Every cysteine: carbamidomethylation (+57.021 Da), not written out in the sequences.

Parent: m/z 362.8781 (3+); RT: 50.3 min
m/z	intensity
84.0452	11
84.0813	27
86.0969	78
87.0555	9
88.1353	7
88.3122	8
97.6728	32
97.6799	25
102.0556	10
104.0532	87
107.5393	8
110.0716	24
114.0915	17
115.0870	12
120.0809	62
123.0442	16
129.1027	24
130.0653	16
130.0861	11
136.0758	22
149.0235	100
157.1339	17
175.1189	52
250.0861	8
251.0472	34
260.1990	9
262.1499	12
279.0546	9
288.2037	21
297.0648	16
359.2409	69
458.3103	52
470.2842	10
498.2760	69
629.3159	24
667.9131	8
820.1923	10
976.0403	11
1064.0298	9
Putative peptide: IRNNMVALR
Confidence in the match: confident
Other possibilities: nothing close
Bond coverage: 5 of 8
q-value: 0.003
Protein match: Uncharacterized protein (LtaPh_3427800, A0A640KTJ7)
Location: 34-42
Observed mass: 1085.612 Da
Order not shown by the fragments: I1-N4
Peak identities:
mz,ion
104.0532,Imm-M
86.0969,Imm-L/I
498.2760,b4
359.2409,y3
175.1189,y1
458.3103,y4
629.3159,b5
288.2037,y2
470.2842,a4
87.0555,Imm-N

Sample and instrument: The study's record names Leishmania tarentolae and Trypanosoma cruzi cruzi. For digestion, trypsin was used. Precursors were fragmented using HCD; instrument: Q Exactive.